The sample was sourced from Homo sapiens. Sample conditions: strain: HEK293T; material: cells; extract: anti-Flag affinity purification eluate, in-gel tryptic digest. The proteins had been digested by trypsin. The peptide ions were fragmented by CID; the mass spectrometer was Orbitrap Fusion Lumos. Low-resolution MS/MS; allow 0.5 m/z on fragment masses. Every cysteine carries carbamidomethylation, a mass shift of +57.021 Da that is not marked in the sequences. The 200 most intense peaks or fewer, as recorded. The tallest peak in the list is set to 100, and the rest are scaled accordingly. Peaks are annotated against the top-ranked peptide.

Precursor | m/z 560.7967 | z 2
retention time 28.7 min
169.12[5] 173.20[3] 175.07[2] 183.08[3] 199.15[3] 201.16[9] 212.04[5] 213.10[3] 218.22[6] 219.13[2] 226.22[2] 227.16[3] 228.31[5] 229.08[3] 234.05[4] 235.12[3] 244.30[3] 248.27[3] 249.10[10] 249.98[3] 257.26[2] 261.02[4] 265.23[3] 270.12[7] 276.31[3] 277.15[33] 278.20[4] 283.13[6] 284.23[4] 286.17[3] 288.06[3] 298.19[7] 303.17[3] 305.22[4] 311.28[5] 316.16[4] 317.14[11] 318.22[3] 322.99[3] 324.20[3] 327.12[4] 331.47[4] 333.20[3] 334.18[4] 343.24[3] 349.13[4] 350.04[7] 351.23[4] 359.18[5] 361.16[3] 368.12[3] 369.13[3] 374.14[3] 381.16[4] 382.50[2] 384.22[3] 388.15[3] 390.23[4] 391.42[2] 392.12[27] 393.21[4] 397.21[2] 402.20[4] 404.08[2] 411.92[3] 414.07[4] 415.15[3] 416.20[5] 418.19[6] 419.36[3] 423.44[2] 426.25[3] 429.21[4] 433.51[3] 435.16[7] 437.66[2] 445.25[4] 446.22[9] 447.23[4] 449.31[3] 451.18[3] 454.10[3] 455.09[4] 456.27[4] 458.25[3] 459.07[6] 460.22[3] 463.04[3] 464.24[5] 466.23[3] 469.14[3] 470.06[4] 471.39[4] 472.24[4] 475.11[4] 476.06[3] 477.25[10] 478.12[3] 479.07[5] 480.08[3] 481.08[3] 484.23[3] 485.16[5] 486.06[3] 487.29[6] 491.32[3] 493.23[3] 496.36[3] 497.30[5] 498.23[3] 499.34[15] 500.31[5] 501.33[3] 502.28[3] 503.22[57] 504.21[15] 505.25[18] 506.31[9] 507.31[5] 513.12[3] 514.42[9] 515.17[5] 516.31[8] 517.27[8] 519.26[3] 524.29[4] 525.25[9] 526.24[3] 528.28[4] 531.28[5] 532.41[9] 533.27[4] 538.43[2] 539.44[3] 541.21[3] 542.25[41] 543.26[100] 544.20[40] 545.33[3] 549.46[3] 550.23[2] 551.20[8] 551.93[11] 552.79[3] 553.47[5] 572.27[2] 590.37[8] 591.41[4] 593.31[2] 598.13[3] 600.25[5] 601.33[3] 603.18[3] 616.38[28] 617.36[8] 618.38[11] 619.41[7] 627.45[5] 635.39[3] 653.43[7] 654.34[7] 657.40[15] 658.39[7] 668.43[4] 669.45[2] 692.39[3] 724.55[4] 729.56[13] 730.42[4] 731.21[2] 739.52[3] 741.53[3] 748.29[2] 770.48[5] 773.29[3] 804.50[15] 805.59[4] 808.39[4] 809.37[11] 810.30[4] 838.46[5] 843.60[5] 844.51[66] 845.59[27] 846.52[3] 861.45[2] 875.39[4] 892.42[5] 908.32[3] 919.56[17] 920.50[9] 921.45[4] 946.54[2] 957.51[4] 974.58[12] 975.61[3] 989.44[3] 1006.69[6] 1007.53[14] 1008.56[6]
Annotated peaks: y3+ +GLK 317.14, y4+ +E 446.22, y5+ +G 503.22, y6+ +L 616.38, y7+ +L 729.56, y8+ +D 844.51, y9+ +M[+31.9898] 1007.53, b2+ +LM[+31.9898] 277.15, b3+ +D 392.12, b4+ +L 505.25, b5+ +L 618.38, b7+ +GE 804.50, b8+ +G 861.45, b9+ +L 974.58, b3-H2O+ 374.14, b4-H2O+ 487.29, b6-H2O+ 657.40, a2+ 249.10, a4+ 477.25, parent-H2O++ 551.93, b3+ 13C 393.21, y5+ 13C 504.21, y6+ 13C 617.36, b6-H2O+ 13C 658.39, y7+ 13C 730.42, b7+ 13C 805.59, y8+ 13C 845.59, b9+ 13C 975.61, y9+ 13C 1008.56
Best match: LM[+31.9898]DLLGEGLK, strong, 90%
PTMs: dioxidation on M2 | Calculated mass: 1119.5846 Da | Bond coverage: 9 of 9 | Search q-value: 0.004 | Precursor neutral mass: 1119.579 Da | Stretches of unproven order: none